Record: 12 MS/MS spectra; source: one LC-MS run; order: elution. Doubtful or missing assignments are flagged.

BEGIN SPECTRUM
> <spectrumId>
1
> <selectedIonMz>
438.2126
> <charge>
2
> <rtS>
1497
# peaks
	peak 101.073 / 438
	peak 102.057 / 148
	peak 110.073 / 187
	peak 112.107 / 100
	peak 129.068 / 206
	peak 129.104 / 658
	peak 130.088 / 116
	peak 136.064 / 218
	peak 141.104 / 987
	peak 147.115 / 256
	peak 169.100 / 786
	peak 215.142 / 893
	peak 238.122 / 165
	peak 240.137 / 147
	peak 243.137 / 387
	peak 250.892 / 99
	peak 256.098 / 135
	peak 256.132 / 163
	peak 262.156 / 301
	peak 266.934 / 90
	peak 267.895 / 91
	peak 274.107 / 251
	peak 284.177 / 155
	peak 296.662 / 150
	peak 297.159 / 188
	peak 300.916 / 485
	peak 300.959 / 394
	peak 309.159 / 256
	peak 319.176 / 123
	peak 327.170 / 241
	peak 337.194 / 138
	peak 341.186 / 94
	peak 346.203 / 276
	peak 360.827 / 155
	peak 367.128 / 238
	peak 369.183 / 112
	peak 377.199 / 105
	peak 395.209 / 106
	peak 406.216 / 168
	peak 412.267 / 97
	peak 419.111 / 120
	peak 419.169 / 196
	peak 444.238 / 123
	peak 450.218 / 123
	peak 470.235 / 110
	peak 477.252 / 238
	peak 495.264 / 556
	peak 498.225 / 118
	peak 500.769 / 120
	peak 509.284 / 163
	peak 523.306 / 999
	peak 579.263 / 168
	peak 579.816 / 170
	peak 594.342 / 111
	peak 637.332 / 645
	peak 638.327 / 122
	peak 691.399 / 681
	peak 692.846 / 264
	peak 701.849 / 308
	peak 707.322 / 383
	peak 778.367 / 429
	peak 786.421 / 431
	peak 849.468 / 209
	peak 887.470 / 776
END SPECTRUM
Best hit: PAQEMGSR (likely, 80%)
Measured neutral mass: 874.411 Da
Matched peaks:
y2+: 262.156
y3+: 319.176
y4+: 450.218
y5+: 579.263
y6+: 707.322
y7+: 778.367
b2+: 169.100
b3+: 297.159
a2+: 141.104
imm(Q): 101.073
imm(E): 102.057

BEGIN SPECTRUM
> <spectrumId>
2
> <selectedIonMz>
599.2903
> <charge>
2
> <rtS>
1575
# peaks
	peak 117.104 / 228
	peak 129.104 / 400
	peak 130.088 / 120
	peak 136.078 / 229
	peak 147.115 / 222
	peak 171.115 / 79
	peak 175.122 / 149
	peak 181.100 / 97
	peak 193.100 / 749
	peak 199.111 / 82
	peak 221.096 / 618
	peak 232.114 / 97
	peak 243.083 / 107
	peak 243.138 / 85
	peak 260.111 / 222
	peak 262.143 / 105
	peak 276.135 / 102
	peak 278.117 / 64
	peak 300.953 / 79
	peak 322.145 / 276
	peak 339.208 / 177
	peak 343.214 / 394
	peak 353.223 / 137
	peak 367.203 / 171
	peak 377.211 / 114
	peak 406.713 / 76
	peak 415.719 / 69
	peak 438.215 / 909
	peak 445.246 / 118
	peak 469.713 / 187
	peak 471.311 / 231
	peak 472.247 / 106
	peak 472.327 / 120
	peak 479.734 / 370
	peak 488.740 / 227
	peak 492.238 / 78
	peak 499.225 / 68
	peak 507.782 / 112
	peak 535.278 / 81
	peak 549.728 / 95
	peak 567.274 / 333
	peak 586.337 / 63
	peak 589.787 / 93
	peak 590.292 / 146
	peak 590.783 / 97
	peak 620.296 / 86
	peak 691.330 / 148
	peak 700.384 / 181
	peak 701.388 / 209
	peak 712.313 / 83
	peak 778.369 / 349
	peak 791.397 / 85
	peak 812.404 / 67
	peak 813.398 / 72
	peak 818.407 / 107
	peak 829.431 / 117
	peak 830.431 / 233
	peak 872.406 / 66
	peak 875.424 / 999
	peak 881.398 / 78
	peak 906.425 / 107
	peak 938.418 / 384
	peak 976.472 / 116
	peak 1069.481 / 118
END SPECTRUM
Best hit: GYTPSAQDTEK selected as M+1 (probable, 90%)
Measured neutral mass: 1196.566 Da (M+1 peak)
Matched peaks:
y1+: 147.115
y3+: 377.211
y4+: 492.238
y5+: 620.296
y6+: 691.330
y7+: 778.369
y8+: 875.424
y8++: 438.215
y9+: 976.472
y9++: 488.740
b2+: 221.096
b3+: 322.145
y1-H2O+: 129.104
y1-NH3+: 130.088
y9-H2O++: 479.734
a2+: 193.100
int(TP-CO): 171.115
int(TP-H2O): 181.100
int(TP): 199.111
int(PSAQD): 499.225
imm(Y): 136.078

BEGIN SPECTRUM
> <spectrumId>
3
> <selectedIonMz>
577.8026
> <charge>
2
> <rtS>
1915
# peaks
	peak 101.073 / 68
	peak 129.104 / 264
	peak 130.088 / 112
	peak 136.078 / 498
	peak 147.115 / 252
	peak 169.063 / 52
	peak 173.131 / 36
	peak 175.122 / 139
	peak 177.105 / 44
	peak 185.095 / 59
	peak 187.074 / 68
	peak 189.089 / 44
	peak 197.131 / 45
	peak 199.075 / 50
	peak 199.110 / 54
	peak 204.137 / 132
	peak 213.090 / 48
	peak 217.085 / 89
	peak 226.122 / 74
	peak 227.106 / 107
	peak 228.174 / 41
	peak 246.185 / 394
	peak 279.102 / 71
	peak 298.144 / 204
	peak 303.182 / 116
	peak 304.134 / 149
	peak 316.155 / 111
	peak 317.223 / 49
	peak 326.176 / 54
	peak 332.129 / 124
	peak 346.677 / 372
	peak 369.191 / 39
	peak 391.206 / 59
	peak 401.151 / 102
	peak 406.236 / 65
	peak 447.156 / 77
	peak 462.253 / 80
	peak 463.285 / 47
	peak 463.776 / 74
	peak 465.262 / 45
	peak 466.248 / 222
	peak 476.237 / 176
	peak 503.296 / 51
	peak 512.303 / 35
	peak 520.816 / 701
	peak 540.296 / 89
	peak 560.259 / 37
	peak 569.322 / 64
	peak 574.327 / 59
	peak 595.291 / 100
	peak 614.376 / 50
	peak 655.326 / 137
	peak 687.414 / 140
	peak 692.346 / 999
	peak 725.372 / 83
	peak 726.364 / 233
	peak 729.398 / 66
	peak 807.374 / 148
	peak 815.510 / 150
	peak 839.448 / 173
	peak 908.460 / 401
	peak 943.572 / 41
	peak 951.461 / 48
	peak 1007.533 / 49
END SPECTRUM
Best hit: DTVLAN[Deamidated]EHVR (probable, 90%)
Source protein: Peptide ABC transporter substrate-binding protein (oppA, A0A1D2KMJ9)
Protein's organism: Brochothrix thermosphacta
Measured neutral mass: 1153.591 Da
Matched peaks:
y1+: 175.122
y4+: 540.296
y5+: 655.326
y6+: 726.364
y7+: 839.448
b2+: 217.085
b3+: 316.155
b2-H2O+: 199.075
b3-H2O+: 298.144
a2+: 189.089

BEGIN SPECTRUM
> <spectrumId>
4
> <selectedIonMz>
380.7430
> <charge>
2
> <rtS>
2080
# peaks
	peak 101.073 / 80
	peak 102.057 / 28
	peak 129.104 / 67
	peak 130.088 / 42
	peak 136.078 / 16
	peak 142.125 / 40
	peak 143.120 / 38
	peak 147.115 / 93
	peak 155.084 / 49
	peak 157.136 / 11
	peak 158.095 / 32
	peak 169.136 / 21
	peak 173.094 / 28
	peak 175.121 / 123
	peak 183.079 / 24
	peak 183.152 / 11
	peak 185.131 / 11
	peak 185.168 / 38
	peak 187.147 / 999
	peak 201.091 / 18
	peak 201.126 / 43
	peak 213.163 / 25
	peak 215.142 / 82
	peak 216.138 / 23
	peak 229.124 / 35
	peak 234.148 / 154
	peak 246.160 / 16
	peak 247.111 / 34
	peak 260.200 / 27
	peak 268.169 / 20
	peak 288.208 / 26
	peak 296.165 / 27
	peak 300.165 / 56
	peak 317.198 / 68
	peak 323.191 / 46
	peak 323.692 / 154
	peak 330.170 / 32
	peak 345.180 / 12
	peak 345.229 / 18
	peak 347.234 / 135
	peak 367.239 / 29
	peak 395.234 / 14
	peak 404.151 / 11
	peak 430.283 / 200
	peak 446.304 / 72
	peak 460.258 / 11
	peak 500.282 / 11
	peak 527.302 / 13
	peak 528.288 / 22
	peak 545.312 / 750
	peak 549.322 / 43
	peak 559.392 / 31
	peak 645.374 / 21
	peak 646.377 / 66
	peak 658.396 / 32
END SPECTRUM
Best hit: EALVISK selected as M+1 (confident, 98%)
Measured neutral mass: 759.471 Da (M+1 peak)
Matched peaks:
y1+: 147.115
y2+: 234.148
y3+: 347.234
y4+: 446.304
y5+: 559.392
b2+: 201.091
y1-H2O+: 129.104
y1-NH3+: 130.088
y2-H2O+: 216.138
y4-NH3++: 215.142
b2-H2O+: 183.079
b3-H2O+: 296.165
b4-H2O+: 395.234
a1+: 102.057
a2+: 173.094

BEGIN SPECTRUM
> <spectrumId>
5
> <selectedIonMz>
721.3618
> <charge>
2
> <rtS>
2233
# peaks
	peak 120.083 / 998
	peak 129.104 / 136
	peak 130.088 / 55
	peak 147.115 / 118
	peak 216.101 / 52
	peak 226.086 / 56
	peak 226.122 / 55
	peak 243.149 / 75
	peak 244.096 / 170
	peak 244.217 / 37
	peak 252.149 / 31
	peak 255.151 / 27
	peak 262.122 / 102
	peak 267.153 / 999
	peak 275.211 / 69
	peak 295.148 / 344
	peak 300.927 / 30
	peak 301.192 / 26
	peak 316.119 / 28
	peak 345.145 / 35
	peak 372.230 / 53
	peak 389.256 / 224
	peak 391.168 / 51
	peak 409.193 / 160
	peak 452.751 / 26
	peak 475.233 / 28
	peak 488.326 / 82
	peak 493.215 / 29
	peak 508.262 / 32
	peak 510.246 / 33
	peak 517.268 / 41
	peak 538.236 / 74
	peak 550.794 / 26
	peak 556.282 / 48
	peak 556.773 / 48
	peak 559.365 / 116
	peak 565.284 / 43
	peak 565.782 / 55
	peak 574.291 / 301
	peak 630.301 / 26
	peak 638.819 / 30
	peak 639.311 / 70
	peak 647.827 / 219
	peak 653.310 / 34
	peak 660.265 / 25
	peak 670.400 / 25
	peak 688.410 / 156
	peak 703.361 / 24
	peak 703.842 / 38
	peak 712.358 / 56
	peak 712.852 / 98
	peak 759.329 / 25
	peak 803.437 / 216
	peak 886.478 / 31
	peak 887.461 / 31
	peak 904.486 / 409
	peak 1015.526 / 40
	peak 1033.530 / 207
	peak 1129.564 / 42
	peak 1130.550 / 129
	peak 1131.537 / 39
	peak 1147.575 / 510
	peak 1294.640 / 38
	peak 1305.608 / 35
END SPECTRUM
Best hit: FFNETDEAVNKK (confident, 99%)
Source protein: Triosephosphate isomerase (tpiA, A0A1D2K0X9)
Protein's organism: Brochothrix thermosphacta
Measured neutral mass: 1440.709 Da
Matched peaks:
y1+: 147.115
y2+: 275.211
y3+: 389.256
y4+: 488.326
y5+: 559.365
y6+: 688.410
y7+: 803.437
y8+: 904.486
y8++: 452.751
y9+: 1033.530
y9++: 517.268
y10+: 1147.575
y10++: 574.291
y11+: 1294.640
y11++: 647.827
b2+: 295.148
b3+: 409.193
b4+: 538.236
y1-H2O+: 129.104
y1-NH3+: 130.088
y3-NH3+: 372.230
y6-H2O+: 670.400
y8-H2O+: 886.478
y8-NH3+: 887.461
y9-H2O+: 1015.526
y9-H2O++: 508.262
y10-H2O+: 1129.564
y10-NH3+: 1130.550
y10-H2O++: 565.284
y10-NH3++: 565.782
y11-H2O++: 638.819
y11-NH3++: 639.311
a2+: 267.153
parent-H2O++: 712.358
parent-NH3++: 712.852
int(NE-CO): 216.101
int(NE-H2O): 226.086
int(NK): 243.149
int(NE): 244.096
int(FN): 262.122
int(DEA): 316.119
int(NET): 345.145
int(FNE): 391.168
imm(F): 120.083

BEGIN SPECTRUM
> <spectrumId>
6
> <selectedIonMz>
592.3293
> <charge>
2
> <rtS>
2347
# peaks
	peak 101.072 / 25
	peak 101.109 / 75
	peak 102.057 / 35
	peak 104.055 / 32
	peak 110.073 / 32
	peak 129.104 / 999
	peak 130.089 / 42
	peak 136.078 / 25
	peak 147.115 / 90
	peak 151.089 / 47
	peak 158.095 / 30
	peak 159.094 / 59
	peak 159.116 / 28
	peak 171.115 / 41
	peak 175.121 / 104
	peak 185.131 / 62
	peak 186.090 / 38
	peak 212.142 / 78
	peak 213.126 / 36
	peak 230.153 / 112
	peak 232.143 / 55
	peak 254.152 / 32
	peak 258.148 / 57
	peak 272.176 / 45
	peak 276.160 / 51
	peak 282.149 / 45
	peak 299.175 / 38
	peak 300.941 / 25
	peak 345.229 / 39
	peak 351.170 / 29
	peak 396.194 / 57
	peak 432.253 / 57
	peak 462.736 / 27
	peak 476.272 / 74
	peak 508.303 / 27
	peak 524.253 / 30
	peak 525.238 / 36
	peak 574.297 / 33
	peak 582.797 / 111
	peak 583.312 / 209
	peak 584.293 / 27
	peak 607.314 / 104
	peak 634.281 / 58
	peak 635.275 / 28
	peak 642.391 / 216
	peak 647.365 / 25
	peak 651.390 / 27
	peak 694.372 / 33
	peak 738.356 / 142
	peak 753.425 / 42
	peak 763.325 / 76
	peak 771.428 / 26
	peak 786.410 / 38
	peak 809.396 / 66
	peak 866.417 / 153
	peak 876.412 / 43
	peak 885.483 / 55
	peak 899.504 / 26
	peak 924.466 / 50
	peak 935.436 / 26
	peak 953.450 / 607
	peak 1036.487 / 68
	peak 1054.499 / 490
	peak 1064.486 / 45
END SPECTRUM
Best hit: QGLNQ[Deamidated]PLGVEK (possible, 55%); or QGLN[Deamidated]QPLGVEK (possible, 40%)
Source protein: ATP synthase subunit alpha (atpA, A0A1D2K0N9)
Protein's organism: Brochothrix thermosphacta
Measured neutral mass: 1182.644 Da
Matched peaks for the leading candidate:
y1+: 147.115
y2+: 276.160
y4+: 432.253
y6+: 642.391
y8+: 885.483
b2+: 186.090
b3+: 299.175
y1-H2O+: 129.104
y1-NH3+: 130.089
y2-H2O+: 258.148
y7-H2O+: 753.425
b3-NH3+: 282.149
b4-NH3+: 396.194
b5-H2O+: 524.253
b5-NH3+: 525.238
a1+: 101.072
a2+: 158.095
imm(K): 101.109
imm(E): 102.057

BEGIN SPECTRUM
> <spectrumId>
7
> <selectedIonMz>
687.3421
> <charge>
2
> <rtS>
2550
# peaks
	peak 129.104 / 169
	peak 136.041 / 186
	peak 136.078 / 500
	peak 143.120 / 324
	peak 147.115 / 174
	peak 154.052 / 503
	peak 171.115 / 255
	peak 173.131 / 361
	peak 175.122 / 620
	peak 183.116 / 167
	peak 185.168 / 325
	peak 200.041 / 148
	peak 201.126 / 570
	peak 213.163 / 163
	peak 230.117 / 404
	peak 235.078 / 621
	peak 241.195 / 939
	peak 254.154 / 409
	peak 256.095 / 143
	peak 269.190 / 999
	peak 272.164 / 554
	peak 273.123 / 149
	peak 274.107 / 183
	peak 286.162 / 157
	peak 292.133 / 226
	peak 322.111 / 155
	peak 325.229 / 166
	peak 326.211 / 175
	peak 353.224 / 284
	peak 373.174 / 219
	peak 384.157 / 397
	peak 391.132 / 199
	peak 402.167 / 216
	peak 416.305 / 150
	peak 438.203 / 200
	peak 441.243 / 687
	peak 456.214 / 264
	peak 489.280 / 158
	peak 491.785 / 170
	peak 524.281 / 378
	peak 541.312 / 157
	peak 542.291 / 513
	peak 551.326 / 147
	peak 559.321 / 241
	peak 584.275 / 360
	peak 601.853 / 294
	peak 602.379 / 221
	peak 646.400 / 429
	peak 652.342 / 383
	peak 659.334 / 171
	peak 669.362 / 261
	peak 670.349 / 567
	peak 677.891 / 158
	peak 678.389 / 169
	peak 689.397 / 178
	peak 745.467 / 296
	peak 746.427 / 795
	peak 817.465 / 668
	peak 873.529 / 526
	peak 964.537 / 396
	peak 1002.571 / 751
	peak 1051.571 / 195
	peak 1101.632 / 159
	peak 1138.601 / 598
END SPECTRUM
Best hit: SM[Oxidation]SSFAGSLTNVR selected as M+1 (confident, 99%)
Source protein: histidine kinase (walK, A0A1D2K437)
Protein's organism: Brochothrix thermosphacta
Measured neutral mass: 1372.670 Da (M+1 peak)
Matched peaks:
y1+: 175.122
y4+: 489.280
y7+: 746.427
y8+: 817.465
y9+: 964.537
y10+: 1051.571
y11+: 1138.601
b2+: 235.078
b3+: 322.111
b4-H2O+: 391.132

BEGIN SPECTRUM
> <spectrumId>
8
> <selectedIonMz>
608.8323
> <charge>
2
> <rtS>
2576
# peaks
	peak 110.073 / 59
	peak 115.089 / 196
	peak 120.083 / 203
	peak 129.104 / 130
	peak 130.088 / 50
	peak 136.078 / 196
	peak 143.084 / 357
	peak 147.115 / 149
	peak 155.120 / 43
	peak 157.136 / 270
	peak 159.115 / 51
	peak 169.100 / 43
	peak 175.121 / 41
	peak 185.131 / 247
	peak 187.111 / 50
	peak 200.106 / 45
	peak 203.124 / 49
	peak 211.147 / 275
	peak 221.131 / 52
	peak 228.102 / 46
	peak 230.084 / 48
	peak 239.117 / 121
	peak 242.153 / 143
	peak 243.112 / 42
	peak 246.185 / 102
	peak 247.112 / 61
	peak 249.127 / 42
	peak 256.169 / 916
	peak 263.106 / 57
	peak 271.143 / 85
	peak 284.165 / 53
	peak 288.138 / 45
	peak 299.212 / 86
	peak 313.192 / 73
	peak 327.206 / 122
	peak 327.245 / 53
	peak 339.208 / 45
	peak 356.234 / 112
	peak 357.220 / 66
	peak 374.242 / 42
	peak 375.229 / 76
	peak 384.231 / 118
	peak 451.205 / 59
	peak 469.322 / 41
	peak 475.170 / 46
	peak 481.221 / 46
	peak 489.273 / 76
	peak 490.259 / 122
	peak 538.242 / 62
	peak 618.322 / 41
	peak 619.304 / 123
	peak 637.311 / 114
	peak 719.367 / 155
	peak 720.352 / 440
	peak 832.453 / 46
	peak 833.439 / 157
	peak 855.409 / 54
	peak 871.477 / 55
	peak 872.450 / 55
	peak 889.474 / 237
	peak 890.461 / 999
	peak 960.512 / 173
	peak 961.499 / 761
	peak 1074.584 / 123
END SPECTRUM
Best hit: AALAGLTEDQ[Deamidated]VK (probable, 90%)
Source protein: Triosephosphate isomerase (tpiA, A0A1D2K0X9)
Protein's organism: Brochothrix thermosphacta
Measured neutral mass: 1215.650 Da
Matched peaks:
y1+: 147.115
y2+: 246.185
y3+: 375.229
y4+: 490.259
y5+: 619.304
y6+: 720.352
y7+: 833.439
y8+: 890.461
y9+: 961.499
y10+: 1074.584
b2+: 143.084
b3+: 256.169
b4+: 327.206
b5+: 384.231
y1-H2O+: 129.104
y1-NH3+: 130.088
y3-H2O+: 357.220
y8-H2O+: 872.450
a2+: 115.089
a4+: 299.212
a5+: 356.234
int(AL-CO): 157.136
int(AL): 185.131
int(LAG): 242.153
int(ALAG): 313.192

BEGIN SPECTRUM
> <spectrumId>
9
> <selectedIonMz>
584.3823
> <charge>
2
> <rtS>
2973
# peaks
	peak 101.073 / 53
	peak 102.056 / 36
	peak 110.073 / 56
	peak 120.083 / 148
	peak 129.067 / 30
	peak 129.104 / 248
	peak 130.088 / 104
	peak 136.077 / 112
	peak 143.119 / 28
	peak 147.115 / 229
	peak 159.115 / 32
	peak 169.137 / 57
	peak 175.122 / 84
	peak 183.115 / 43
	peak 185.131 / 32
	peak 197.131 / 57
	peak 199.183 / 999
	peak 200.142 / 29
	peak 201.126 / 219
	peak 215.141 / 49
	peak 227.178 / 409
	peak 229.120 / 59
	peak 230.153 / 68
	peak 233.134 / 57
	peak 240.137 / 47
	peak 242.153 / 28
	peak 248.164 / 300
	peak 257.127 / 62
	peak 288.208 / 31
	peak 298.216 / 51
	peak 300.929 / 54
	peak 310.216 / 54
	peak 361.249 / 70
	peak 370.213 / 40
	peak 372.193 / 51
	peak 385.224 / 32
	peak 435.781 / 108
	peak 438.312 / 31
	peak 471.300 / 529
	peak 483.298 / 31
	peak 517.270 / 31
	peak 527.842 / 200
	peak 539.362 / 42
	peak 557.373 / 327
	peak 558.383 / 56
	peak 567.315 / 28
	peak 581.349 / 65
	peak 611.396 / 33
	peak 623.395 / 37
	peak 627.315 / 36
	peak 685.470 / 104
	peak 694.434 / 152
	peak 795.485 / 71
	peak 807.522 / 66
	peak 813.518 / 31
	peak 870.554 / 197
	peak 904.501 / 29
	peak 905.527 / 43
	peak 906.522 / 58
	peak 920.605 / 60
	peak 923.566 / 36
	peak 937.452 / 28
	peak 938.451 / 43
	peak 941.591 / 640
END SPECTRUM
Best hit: LIAGQKPVITK (confident, 99%)
Source protein: Large ribosomal subunit protein uL5 (rplE, A0A1D2KUG4)
Protein's organism: Brochothrix thermosphacta
Measured neutral mass: 1166.750 Da
Matched peaks:
y1+: 147.115
y2+: 248.164
y3+: 361.249
y5+: 557.373
y6+: 685.470
y8+: 870.554
y8++: 435.781
y9+: 941.591
y9++: 471.300
y10++: 527.842
b2+: 227.178
b3+: 298.216
b5+: 483.298
b6+: 611.396
b8+: 807.522
b9+: 920.605
y1-H2O+: 129.104
y1-NH3+: 130.088
y2-H2O+: 230.153
y5-H2O+: 539.362
a2+: 199.183
int(AG): 129.067
int(PV-CO): 169.137
int(IA): 185.131
int(PV): 197.131
int(IT): 215.141
int(IAG): 242.153
int(AGQ): 257.127
int(PVI): 310.216
int(IAGQ): 370.213
int(AGQK): 385.224
int(KPVI): 438.312
imm(Q): 101.073

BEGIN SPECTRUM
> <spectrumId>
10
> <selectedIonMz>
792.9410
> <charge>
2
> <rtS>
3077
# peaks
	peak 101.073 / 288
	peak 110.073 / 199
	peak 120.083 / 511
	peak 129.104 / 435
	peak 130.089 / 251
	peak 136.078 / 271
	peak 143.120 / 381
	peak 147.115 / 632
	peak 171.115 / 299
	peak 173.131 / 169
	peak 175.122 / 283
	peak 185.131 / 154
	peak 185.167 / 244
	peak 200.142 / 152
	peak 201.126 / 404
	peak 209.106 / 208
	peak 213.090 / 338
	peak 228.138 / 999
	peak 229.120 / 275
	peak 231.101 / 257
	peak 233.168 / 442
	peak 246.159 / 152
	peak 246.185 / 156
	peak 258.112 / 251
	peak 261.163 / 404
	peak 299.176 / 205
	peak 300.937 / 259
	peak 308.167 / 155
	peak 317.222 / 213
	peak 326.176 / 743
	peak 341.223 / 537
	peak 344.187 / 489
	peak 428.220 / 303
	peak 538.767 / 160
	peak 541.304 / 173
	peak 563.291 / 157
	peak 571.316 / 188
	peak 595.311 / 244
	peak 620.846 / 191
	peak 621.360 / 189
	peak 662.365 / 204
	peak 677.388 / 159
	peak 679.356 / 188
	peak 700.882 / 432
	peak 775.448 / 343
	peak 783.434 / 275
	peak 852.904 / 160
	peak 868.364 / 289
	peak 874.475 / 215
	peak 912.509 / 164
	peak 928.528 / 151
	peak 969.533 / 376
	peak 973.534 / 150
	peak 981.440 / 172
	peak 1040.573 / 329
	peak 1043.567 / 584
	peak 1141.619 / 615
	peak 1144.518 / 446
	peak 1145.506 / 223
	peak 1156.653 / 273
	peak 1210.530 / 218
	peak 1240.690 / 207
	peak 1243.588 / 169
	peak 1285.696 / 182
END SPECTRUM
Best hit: ETLVTAGHLVMDAVK selected as M+1 (confident, 99%)
Source protein: 1-deoxy-D-xylulose 5-phosphate reductoisomerase (dxr, A0A2X0S552)
Protein's organism: Brochothrix thermosphacta
Measured neutral mass: 1583.867 Da (M+1 peak)
Matched peaks:
y1+: 147.115
y2+: 246.185
y3+: 317.222
y5+: 563.291
y6+: 662.365
y7+: 775.448
y8+: 912.509
y9+: 969.533
y10+: 1040.573
y11+: 1141.619
y11++: 571.316
y12+: 1240.690
y12++: 620.846
y13++: 677.388
b2+: 231.101
b3+: 344.187
y1-H2O+: 129.104
y1-NH3+: 130.089
b2-H2O+: 213.090
b3-H2O+: 326.176
parent-H2O++: 783.434
imm(H): 110.073

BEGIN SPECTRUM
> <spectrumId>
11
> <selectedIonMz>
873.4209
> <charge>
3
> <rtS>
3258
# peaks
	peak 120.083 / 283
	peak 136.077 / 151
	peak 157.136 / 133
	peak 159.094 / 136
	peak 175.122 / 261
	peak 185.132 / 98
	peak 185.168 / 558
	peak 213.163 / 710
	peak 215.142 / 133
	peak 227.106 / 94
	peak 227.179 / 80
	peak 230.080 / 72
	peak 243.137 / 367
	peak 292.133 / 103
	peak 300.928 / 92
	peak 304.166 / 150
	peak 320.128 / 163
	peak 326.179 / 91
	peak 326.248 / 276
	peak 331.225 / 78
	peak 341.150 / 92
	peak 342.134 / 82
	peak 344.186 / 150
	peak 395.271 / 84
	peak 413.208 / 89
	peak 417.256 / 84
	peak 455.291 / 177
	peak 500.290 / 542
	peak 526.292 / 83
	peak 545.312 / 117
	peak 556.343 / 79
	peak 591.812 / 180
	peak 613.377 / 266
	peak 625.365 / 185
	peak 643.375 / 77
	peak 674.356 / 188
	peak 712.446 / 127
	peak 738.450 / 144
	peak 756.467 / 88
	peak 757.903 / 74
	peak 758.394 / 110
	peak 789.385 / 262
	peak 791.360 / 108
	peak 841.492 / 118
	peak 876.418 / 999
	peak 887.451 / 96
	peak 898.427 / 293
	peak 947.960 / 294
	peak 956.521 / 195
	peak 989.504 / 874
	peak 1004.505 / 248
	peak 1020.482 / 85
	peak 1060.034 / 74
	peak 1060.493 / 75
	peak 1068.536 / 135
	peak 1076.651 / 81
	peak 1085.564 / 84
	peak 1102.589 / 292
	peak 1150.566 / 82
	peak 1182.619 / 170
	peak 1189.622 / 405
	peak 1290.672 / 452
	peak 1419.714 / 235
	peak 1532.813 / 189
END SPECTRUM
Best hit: ALDNKDTFDWDNPEDEVLPVER selected as M+1 (confident, 98%)
Measured neutral mass: 2617.241 Da (M+1 peak)
Matched peaks:
y1+: 175.122
y2+: 304.166
y4+: 500.290
y5+: 613.377
y6+: 712.446
y7+: 841.492
y8+: 956.521
y9+: 1085.564
y10+: 1182.619
y10++: 591.812
b2+: 185.132
b9+: 1020.482
y9-NH3+: 1068.536
a2+: 157.136
int(PVE): 326.179
int(NPE): 341.150
int(PED): 342.134
imm(F): 120.083
imm(W): 159.094

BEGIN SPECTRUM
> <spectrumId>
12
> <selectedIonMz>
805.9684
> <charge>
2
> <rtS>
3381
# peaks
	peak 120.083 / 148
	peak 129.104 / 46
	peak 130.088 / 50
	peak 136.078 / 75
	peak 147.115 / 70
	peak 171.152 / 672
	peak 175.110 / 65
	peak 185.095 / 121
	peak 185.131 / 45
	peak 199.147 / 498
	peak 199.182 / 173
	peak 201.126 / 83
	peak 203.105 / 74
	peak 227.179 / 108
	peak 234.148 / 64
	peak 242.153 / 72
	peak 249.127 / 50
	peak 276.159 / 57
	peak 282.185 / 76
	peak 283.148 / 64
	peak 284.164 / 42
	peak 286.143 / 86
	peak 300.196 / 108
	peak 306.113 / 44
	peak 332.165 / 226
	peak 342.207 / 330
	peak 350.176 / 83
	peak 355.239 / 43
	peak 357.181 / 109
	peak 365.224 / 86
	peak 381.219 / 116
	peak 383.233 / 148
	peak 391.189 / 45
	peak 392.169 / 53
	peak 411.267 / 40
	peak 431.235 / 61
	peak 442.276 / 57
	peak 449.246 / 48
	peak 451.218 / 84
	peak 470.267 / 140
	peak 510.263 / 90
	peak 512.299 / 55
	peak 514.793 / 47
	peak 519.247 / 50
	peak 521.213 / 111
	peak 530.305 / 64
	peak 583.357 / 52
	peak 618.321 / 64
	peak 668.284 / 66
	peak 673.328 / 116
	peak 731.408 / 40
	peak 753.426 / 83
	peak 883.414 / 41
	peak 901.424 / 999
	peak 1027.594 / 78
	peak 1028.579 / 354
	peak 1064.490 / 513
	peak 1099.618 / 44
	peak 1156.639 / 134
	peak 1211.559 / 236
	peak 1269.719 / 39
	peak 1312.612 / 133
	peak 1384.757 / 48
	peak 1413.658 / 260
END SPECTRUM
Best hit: LLDLGAPSIIVQN[Deamidated]EK (confident, 98%)
Source protein: DNA-directed RNA polymerase subunit beta' (rpoC, P77839)
Protein's organism: Brochothrix thermosphacta
Measured neutral mass: 1609.922 Da
Matched peaks:
y1+: 147.115
y2+: 276.159
y3+: 391.189
y4+: 519.247
y5+: 618.321
y6+: 731.408
y9+: 1028.579
y9++: 514.793
y10+: 1099.618
y11+: 1156.639
y12+: 1269.719
y13+: 1384.757
b2+: 227.179
b3+: 342.207
b6+: 583.357
y1-H2O+: 129.104
y1-NH3+: 130.088
a2+: 199.182
int(LGA): 242.153
int(DLG): 286.143
int(DLGA): 357.181
int(PSII): 411.267

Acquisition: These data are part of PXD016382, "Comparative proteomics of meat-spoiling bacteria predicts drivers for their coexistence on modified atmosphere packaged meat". Conditions of this sample: material: bacterial cells; medium: meat simulation medium; time: exponential growth phase. Protease for the digest: trypsin. Data were collected with HCD fragmentation on Q Exactive HF-X.